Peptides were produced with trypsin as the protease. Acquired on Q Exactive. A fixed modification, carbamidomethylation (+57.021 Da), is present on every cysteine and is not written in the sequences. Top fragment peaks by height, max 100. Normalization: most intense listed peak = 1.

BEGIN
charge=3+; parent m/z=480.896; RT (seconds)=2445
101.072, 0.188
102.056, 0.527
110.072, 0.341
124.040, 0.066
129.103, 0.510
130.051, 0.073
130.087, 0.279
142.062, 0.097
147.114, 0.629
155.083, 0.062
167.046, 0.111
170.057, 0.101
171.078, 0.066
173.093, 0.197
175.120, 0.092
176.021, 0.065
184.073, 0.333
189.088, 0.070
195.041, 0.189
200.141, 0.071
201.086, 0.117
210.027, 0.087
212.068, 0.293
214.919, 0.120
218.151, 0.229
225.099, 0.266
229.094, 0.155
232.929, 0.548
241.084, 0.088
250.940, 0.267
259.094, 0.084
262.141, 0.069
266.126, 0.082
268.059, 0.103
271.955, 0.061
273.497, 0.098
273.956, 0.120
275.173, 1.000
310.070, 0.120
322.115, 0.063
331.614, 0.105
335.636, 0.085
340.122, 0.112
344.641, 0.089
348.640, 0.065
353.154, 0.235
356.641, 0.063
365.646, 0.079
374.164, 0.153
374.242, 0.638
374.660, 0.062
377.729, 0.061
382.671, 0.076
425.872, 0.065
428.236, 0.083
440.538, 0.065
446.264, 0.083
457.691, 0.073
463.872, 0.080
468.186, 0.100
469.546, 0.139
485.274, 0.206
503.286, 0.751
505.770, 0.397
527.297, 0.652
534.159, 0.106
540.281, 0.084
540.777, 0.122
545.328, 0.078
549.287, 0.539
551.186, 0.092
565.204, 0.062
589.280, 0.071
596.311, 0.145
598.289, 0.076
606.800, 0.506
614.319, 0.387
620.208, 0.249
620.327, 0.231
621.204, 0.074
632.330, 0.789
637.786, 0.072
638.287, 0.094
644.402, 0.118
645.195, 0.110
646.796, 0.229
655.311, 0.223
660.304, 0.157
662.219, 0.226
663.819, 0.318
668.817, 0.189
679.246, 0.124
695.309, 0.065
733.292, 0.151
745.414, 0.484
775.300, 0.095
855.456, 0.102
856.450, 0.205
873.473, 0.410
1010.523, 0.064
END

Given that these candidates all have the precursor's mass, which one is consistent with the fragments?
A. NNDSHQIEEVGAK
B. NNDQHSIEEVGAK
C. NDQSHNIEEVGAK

Option A. Count the b and y ions that match: 15 for A, 12 for B and 9 for C.

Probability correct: 0.99
Identified fragments: 101.07 (Q immonium), 102.06 (E immonium), 110.07 (H immonium), 129.10 (y_1-H2O), 130.09 (y_1-NH3), 147.11 (y_1), 200.14 (y_2-H2O), 212.07 (b_2-NH3), 218.15 (y_2), 225.10 (int(SH)), 229.09 (b_2), 241.08 (int(EE-H2O)), 259.09 (int(EE)), 266.13 (int(HQ)), 275.17 (y_3), 348.64 (b_6++), 374.24 (y_4), 428.24 (y_8-H2O++), 468.19 (int(DSHQ)), 485.27 (y_5-H2O), 503.29 (y_5), 505.77 (y_9++), 540.28 (y_10-H2O++), 540.78 (y_10-NH3++), 549.29 (y_10++), 551.19 (b_5-NH3), 598.29 (y_11-NH3++), 606.80 (y_11++), 614.32 (y_6-H2O), 632.33 (y_6), 655.31 (y_12-NH3++), 663.82 (y_12++), 679.25 (b_6-NH3), 745.41 (y_7), 855.46 (y_8-H2O), 856.45 (y_8-NH3), 873.47 (y_8), 1010.52 (y_9)